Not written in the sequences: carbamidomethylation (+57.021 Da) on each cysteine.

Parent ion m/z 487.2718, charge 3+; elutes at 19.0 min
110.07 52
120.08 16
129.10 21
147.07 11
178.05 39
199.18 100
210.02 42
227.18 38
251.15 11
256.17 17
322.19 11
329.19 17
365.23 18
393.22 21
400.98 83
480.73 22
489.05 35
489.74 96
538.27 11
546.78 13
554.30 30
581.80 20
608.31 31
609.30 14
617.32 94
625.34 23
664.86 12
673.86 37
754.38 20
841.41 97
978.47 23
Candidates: {"LLAALHSEAPQGPR": "99%"}
Mods: none; Molecular formula: C64H106N20O19; Monoisotopic mass: 1458.7943 Da; Explained intensity: 72%; Backbone bonds with an ion: 9 of 13; Order not shown by the fragments: A4-L5, P10-Q11, G12-R14
Ion assignments:
  199.18 a2
  841.41 y8
  489.74 y9++
  617.32 y12++
  110.07 immonium H
  227.18 b2
  673.86 y13++
  608.31 y6-NH3
  554.30 y5
  978.47 y9
  625.34 y6
  480.73 y9-H2O++
  393.22 internal AALH
  581.80 y11++
  754.38 y7
  256.17 internal LAA
  329.19 y3
  664.86 y13-H2O++
  251.15 internal LH
  322.19 internal ALH

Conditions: Metaproteomic analysis of biological traces recovered from historical garments to identify proteins from humans, microbes and other organisms. Thirteen textile samples were analysed. The sample: material: biological traces on historical clothing; extract: SDS-PAGE single band, trypsin digest. The proteins had been digested by trypsin. The experiment used Orbitrap Astral as its mass spectrometer.